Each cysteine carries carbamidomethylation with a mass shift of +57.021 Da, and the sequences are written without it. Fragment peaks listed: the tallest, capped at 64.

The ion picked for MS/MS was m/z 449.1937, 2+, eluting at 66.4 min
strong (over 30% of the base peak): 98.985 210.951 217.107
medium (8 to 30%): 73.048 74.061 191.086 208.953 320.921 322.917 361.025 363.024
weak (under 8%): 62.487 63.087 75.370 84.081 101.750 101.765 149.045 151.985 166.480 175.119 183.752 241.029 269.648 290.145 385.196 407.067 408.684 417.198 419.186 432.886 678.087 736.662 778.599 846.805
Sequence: M[Oxidation]AM[Oxidation]IEDR
ID confidence: 90%
Chemical formula: C34H60N10O14S2 | Error: -0.4 ppm | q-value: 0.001 | Measured neutral mass: 896.373 Da | Stretches of unproven order: M1-I4
Assignments: 191.086 is a2; 417.198 is p-CH4SO++; 175.119 is y1; 419.186 is y3; 290.145 is y2

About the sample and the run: Digestion: trypsin.